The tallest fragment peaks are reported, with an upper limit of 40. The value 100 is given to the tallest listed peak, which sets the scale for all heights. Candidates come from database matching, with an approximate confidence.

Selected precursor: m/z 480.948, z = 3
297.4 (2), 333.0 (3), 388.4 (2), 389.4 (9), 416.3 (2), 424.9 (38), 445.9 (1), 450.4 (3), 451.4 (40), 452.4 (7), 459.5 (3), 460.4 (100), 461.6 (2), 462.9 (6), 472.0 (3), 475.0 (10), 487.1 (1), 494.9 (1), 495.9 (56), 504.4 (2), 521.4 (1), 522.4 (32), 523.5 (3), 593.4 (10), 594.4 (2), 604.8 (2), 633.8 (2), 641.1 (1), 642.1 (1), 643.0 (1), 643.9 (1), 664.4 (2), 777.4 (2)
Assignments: y4^2 = 333.0, b4^2 = 389.4, b5^2 = 424.9, y1 = 451.4, y1+i = 452.4, b6^2 = 460.4, prec-18^3 = 475.0, b7^2 = 495.9, y2 = 522.4, y2+i = 523.5, y3 = 593.4, y3+i = 594.4
Best candidate: (tmtpro)-SQQEAAAK(tmtpro)
Posterior probability: 99%
PTMs: a TMTpro tag on the N-terminus and a TMTpro tag on K8
Molecular formula: C49[13C]14H107N13[15N]4O20
Monoisotopic mass: 1439.8229 Da
Intensity explained: 89%
Cleavages seen: 4 of 7
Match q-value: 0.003
Protein: Protein ERGIC-53 (LMAN1, P49257)
Position in protein: 500-507
Stretches of unproven order: S1-E4

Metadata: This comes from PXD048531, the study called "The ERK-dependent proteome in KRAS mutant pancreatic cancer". The sample is from Homo sapiens. Recorded for this sample: material: cultured cells; health: pancreatic ductal adenocarcinoma (KRAS mutant); extract: total peptides (global proteome); multiplexed conditions: SCH772984 1 uM vs vehicle (DMSO), 1 h and 24 h; fraction: 15. Proteins were digested with trypsin. Recorded with CID fragmentation (instrument: Orbitrap Fusion Lumos). Fragment m/z values are accurate only to about 0.5.